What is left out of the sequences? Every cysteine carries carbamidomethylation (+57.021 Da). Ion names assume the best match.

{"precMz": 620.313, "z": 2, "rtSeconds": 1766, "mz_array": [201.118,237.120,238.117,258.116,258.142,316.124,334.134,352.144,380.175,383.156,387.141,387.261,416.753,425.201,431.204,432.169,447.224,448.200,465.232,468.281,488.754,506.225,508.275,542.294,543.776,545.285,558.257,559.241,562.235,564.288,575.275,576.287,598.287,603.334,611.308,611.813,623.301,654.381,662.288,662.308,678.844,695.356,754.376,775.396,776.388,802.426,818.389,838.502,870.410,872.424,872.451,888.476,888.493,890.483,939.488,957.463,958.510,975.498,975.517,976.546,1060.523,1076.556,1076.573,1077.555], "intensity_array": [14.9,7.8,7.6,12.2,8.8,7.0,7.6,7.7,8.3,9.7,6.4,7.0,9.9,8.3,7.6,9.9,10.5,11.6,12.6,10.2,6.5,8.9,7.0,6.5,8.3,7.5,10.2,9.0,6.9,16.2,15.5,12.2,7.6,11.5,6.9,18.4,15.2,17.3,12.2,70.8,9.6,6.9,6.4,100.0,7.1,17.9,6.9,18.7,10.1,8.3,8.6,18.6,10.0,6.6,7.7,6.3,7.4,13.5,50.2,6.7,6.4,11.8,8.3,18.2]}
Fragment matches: y4 = 447.224, y5 = 575.275, y6 = 662.308, y7 = 775.396, y8 = 888.476, y9 = 975.517, y10 = 1076.556, b3 = 352.144, b4 = 465.232, y5-NH3 = 558.257, b3-H2O = 334.134, b7-NH3 = 776.388, a2 = 237.120, prec-H2O++ = 611.308, prec-NH3++ = 611.813
Best hit: YTSLLSQNEGK, almost certain, 99%
Elemental formula: C53H86N14O20
Bonds covered: 7 of 10
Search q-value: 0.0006
Source protein: ATP-binding protein (NEF87_004730, A0ABY6HY34)
Location: 542-552
Species: Candidatus Lokiarchaeum
Neutral mass: 1238.611 Da
Order not shown by the fragments: N8-K11

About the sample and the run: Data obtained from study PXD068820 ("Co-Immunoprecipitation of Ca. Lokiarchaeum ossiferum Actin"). Sample from Candidatus Lokiarchaeum ossiferum. Recorded for this sample: material: formaldehyde-crosslinked cell lysate; treatment: anti-Lokiactin antibody pull-down; extract: immunoprecipitation, on-bead digest. Digestion protease: trypsin. The peptides were measured on timsTOF HT.